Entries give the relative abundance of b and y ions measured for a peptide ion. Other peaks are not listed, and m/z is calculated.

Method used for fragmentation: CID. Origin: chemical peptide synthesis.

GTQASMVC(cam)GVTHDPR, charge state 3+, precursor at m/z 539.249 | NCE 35
159.0764	2.0 b2+
175.1190	3.0 y1+
262.6324	1.0 y4++
272.1717	84.0 y2+
287.1350	5.0 b3+
313.1562	1.0 y5++
358.1721	13.0 b4+
391.2012	2.0 y7++
445.2041	5.0 b5+
471.2165	8.0 y8++
520.7507	14.0 y9++
524.2576	5.0 y4+
576.2446	5.0 b6+
586.2710	11.0 y10++
615.2737	3.0 b12++
625.3052	2.0 y5+
629.7870	67.0 y11++
665.3055	100.0 y12++
672.7872	80.0 b13++
675.3130	4.0 b7+
721.3136	6.0 b14++
729.3348	92.0 y13++
835.3437	2.0 b8+
892.3652	1.0 b9+

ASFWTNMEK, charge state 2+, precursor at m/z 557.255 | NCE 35
276.1554	3.0 y2+
306.1448	4.0 b3+
407.1959	4.0 y3+
478.2207	100.0 y7++
492.2242	10.0 b4+
521.2388	18.0 y4+
593.2719	5.0 b5+
622.2865	40.0 y5+
707.3148	2.0 b6+
808.3658	50.0 y6+
838.3552	2.0 b7+
955.4342	21.0 y7+
967.3978	4.0 b8+
1042.4662	1.0 y8+

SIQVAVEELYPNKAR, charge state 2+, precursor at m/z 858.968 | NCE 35
329.1819	9.0 b3+
374.2510	2.0 y3+
428.2504	8.0 b4+
488.2939	2.0 y4+
499.2875	11.0 b5+
560.2933	3.0 y9++
585.3467	100.0 y5+
598.3559	7.0 b6+
609.8275	3.0 y10++
645.3461	14.0 y11++
694.8802	11.0 y12++
727.3985	8.0 b7+
748.4100	76.0 y6+
758.9095	33.0 y13++
771.9117	2.0 b14++
815.4516	8.0 y14++
861.4941	2.0 y7+
969.5251	16.0 b9+
990.5367	34.0 y8+
1119.5793	64.0 y9+
1132.5885	10.0 b10+
1218.6477	37.0 y10+
1289.6848	34.0 y11+
1388.7533	11.0 y12+
1516.8118	2.0 y13+
1542.8163	5.0 b14+

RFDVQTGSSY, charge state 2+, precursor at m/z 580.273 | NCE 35
182.0812	27.8 y1+
269.1132	58.3 y2+
356.1452	11.1 y3+
402.7036	8.3 b7++
413.1667	13.9 y4+
419.2037	8.3 b3+
446.2196	11.1 b8++
489.7356	22.2 b9++
514.2144	80.6 y5+
518.2722	36.1 b4+
642.2729	25.0 y6+
646.3307	100.0 b5+
741.3414	5.6 y7+
747.3784	52.8 b6+
804.3999	41.7 b7+
891.4319	97.2 b8+
978.4639	72.2 b9+

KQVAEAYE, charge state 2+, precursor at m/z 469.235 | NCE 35
148.0604	28.0 y1+
257.1608	2.0 b2+
311.1237	40.0 y2+
356.2292	21.0 b3+
382.1609	50.0 y3+
395.7083	20.0 b7++
427.2664	16.0 b4+
511.2035	12.0 y4+
556.3090	50.0 b5+
582.2406	19.0 y5+
627.3461	53.0 b6+
681.3090	6.0 y6+
790.4094	100.0 b7+